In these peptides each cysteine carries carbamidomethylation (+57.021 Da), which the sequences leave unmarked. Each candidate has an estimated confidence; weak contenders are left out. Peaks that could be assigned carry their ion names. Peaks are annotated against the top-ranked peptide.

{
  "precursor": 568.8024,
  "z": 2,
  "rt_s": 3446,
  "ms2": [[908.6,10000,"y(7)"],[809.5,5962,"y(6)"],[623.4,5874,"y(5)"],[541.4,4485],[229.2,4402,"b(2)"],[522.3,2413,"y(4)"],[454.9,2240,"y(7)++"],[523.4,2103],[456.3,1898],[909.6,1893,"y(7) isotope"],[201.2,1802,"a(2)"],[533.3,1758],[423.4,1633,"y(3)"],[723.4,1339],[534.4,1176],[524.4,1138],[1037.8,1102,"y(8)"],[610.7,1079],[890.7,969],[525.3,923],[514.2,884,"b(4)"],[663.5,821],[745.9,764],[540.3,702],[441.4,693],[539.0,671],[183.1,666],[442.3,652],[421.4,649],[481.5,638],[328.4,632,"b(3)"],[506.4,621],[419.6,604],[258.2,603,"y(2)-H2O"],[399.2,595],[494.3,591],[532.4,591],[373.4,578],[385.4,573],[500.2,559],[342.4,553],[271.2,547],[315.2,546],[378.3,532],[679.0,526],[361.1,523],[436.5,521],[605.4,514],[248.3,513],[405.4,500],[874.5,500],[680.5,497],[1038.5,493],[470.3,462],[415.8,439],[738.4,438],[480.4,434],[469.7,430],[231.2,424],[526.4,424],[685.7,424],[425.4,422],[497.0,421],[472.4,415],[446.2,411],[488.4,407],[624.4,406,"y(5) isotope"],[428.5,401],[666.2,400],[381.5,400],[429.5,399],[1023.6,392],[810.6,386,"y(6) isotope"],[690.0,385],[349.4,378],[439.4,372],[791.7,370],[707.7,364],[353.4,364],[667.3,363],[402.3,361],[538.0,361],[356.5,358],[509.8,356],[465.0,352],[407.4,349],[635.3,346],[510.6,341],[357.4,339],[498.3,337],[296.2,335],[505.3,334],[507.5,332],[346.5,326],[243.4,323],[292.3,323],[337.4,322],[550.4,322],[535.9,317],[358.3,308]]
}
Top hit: VEVWTVFEK [99%]
Modifications: none
Formula: C55H81N11O15
Monoisotopic mass: 1135.5914 Da
Mass error: -1.0 ppm
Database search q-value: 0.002
Observed mass: 1135.590 Da

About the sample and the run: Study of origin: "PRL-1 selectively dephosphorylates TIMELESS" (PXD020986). Material from Drosophila melanogaster was analysed. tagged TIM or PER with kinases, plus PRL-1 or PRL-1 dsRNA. Sample details: strain: S2; material: cells, immunoprecipitated gel band. Digestion was done with trypsin. Mass spectrometer LTQ Orbitrap Elite, fragmentation CID. Low-resolution MS/MS; allow 0.5 m/z on fragment masses.